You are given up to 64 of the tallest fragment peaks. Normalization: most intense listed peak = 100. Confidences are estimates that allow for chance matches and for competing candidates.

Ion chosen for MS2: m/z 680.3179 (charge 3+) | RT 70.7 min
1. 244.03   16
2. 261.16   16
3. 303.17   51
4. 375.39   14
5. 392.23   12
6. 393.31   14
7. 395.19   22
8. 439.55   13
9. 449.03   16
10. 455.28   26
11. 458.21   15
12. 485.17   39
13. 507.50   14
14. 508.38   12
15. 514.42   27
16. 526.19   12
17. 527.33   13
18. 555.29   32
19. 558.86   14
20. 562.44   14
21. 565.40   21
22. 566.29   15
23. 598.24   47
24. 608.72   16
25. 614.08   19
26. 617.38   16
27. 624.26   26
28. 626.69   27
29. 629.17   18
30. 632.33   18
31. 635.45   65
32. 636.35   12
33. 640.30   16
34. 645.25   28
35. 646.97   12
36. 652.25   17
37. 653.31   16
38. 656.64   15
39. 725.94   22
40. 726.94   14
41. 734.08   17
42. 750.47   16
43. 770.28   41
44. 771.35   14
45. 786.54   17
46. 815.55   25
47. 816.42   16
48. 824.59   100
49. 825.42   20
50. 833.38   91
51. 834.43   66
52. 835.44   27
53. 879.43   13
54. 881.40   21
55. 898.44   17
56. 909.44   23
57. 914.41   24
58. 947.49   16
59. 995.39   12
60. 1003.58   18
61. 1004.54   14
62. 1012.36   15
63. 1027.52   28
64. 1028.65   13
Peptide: [+26.0157]-ELTDISTQLNQSQYMNQ - probable, 90%
Theoretical neutral mass: 2037.9313 Da; Error: +0.3 ppm; Backbone bonds with an ion: 9 of 16; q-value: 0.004; Protein: RNA helicase (TCDM_04204, V5B1V6); Order taken from the database: E1-D4, S6-Q8, S12-Q13, N16-Q17
Annotation: 261.16 -> y(2), 392.23 -> y(3), 555.29 -> y(4), 770.28 -> y(6), 898.44 -> y(7), 1012.36 -> y(8), 485.17 -> b(4), 598.24 -> b(5), 914.41 -> b(8), 1027.52 -> b(9), 514.42 -> b(9)++, 635.45 -> b(11)++, 824.59 -> b(14)++, 244.03 -> y(2)-NH3, 562.44 -> b(10)-H2O++, 815.55 -> b(14)-H2O++, 771.35 -> y(6) isotope, 1028.65 -> b(9) isotope

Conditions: The specimen is from Trypanosoma cruzi Dm28c. Sample details: strain: Dm28c; treatment: pull-down bait TcSub2. Digest: trypsin. Data acquired on LTQ Orbitrap XL ETD. The fragment scans are low resolution (about ±0.5 m/z).